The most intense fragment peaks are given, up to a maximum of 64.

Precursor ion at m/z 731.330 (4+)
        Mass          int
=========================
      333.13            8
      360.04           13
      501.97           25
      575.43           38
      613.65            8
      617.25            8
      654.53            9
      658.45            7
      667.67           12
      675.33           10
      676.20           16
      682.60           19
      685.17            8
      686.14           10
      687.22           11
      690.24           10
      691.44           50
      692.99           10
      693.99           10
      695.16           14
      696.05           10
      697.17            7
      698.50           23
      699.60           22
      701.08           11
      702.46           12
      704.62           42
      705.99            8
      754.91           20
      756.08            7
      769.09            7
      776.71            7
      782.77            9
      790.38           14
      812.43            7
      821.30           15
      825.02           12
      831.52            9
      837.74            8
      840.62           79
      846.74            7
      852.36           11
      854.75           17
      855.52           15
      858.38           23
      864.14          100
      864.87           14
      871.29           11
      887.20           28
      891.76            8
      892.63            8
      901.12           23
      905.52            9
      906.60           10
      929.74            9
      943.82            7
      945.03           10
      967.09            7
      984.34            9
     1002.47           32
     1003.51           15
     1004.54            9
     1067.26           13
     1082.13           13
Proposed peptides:
1. (fo)-M(ox)GQAGSTISNSHAQPFDFPDDSQNAKK 30%
2. M(ox)GQAGS(fo)TISNSHAQPFDFPDDSQNAKK 20%
3. M(ox)GQAGSTISNS(fo)HAQPFDFPDDSQNAKK 15%
4. M(ox)GQAGST(fo)ISNSHAQPFDFPDDSQNAKK 15%
Interpreted peaks under the best match:
y(10)^2: 575.43
y(9): 1002.47
y(9)^2: 501.97
y(13)^2: 754.91
y(15)^2 or y(24)^3: 854.75
y(9)+i: 1003.51
y(7) or b(8): 790.38
y(19)^2 or b(20)^2: 1067.26
y(6): 675.33
y(8): 905.52
a(3): 333.13
y(22)^3: 812.43
y(6)-NH3: 658.45

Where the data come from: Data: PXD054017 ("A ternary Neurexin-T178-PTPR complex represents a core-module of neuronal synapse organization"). The study covers Mus musculus and Rattus norvegicus. Sample details: material: brain membrane fraction; treatment: affinity purification with anti-TAFA1; method: Orbitrap Elite, CID top10. Peptides were generated by digestion with trypsin. Precursor fragmentation: CID. Expect fragment mass errors of up to 0.5 m/z.